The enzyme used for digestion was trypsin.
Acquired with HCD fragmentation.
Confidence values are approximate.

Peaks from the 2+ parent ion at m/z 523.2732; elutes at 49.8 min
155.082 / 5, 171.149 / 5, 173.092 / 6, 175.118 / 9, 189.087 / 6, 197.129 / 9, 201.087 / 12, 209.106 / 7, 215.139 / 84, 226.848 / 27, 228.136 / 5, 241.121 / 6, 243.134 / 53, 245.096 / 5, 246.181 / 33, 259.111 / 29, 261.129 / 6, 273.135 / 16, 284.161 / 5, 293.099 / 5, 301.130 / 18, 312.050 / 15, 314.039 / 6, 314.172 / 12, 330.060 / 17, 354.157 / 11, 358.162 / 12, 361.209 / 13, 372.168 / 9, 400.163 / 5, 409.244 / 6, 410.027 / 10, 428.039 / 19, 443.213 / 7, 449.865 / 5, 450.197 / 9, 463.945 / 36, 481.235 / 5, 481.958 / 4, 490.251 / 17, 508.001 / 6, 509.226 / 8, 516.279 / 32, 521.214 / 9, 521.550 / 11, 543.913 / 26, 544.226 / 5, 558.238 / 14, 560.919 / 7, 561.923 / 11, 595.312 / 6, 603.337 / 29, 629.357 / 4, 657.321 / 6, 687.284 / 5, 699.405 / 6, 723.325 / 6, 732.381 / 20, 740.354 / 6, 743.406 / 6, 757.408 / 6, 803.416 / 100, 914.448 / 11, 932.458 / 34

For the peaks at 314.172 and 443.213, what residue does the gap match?
Spacing 129.041 -> glutamate (E), residue mass 129.043.

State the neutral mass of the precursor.
Mass (neutral) 1044.532 Da, computed as (m/z − 1.00728) × 2.

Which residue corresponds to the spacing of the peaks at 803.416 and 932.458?
A residue mass of 129.043, that of glutamate (E), matches the observed gap of 129.042.

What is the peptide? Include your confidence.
{"LEAELEDVK": 0.99}

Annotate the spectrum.
internal EA-CO = 173.09, internal EA = 201.09, a2 = 215.14, b2 = 243.13, y2 = 246.18, b3 = 314.17, internal LED = 358.16, y3 = 361.21, b4 = 443.21, y4 = 490.25, y5 = 603.34, y6 = 732.38, y7 = 803.42, y8-H2O = 914.45, y8 = 932.46

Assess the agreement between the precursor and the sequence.
Expected m/z 523.2742; deviation -2.0 ppm.

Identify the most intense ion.
m/z 803.416 is y7: the last 7 residues (AELEDVK), charge 1+.